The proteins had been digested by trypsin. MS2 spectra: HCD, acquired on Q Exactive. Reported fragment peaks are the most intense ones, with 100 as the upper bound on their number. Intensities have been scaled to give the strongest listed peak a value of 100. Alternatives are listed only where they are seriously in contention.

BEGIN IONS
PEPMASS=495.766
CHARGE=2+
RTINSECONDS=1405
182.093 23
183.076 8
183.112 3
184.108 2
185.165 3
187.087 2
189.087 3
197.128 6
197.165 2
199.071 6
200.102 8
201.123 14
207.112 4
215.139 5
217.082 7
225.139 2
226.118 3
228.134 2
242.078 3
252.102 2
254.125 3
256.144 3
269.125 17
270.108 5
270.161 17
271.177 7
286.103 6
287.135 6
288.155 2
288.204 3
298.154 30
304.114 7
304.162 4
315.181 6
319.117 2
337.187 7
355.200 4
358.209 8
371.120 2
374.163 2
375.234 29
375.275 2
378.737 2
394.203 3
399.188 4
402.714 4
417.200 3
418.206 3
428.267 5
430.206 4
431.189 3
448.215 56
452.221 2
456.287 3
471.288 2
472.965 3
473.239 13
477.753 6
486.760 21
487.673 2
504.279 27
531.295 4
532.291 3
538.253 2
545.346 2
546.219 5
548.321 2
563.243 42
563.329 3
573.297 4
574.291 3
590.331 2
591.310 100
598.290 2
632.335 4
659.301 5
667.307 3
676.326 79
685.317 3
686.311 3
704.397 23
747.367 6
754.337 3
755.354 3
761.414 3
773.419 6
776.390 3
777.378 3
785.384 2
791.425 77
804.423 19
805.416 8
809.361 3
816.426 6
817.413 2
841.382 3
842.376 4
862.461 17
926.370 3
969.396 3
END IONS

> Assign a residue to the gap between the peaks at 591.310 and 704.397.
The peaks are 113.087 apart, matching leucine or isoleucine (L/I) with residue mass 113.084.

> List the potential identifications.
  QASLSQ(deam)SIR	99%

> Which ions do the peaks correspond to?
591.310  y5
791.425  y7
375.234  y3
504.279  y4
182.093  b2-H2O
704.397  y6
486.760  parent-H2O 2+
862.461  y8
269.125  b3-H2O
201.123  SL internal
200.102  b2
183.076  b2-NH3
358.209  y3-NH3
217.082  SQ(deam) internal
271.177  y2-NH3
304.114  SQ(deam)S internal
286.103  SQ(deam)S-H2O internal
773.419  y7-H2O
199.071  SQ(deam)-H2O internal
287.135  b3
270.108  b3-NH3
573.297  y5-H2O
685.317  b7-H2O
189.087  SQ(deam)-CO internal
288.204  y2
574.291  y5-NH3
417.200  SLSQ(deam) internal
183.112  SL-H2O internal
598.290  b6-H2O
288.155  SLS internal